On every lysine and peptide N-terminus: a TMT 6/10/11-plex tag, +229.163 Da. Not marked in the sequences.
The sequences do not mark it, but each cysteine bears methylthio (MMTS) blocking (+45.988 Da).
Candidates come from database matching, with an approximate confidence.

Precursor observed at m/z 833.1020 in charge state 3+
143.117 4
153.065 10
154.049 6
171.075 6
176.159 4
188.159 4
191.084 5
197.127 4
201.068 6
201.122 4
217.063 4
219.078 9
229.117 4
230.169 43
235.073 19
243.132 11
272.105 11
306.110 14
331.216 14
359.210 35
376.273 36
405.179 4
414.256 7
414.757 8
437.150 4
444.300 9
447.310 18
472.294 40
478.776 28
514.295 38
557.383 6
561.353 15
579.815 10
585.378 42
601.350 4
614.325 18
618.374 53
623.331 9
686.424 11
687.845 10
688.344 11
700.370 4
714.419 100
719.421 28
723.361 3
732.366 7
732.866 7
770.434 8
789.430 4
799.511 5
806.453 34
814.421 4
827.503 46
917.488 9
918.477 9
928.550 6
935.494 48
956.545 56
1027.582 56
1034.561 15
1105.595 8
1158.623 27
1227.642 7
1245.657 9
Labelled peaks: 714.42 b4, 1027.58 b7, 956.55 b6, 618.37 y4, 935.49 y7, 827.50 b5, 230.17 cleaved tag, 585.38 b3, 472.29 b2, 376.27 y1, 359.21 b1, 806.45 y6, 719.42 y5, 1158.62 b8, 235.07 SM(ox) internal, 447.31 y2, 561.35 y3, 1034.56 y8, 306.11 SM(ox)A internal, 331.22 a1, 686.42 a4, 243.13 LE internal, 917.49 y7-H2O, 219.08 MS internal, 1245.66 b9, 444.30 a2, 1105.60 y9, 1227.64 b9-H2O, 201.07 MS-H2O internal, 928.55 a6, 557.38 a3, 799.51 a5, 191.08 MS-CO internal, 217.06 SM(ox)-H2O internal, 789.43 y6-NH3, 437.15 AMSM(ox) internal, 601.35 y4-NH3, 229.12 VE internal, 405.18 SM(ox)AV internal, 201.12 VE-CO internal
Possible peptides:
1) ELLELEAMSM(ox)AVESTGNAK [confident, 99%]
PTMs: oxidation on M10; Molecular formula: C100[13C]8H183N23[15N]2O37S2; Theoretical neutral mass: 2496.2857 Da; Error: -0.6 ppm; Bond coverage: 18 of 18; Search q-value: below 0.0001; Observed mass: 2496.284 Da

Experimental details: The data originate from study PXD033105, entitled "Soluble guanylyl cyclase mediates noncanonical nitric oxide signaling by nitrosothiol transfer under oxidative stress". The study covers Mus musculus and Rattus norvegicus. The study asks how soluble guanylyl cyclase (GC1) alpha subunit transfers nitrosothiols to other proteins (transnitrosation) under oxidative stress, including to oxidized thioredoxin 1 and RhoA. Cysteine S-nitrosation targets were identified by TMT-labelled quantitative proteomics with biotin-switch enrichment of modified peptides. Proteolysis was carried out with trypsin. Acquired on Q Exactive HF.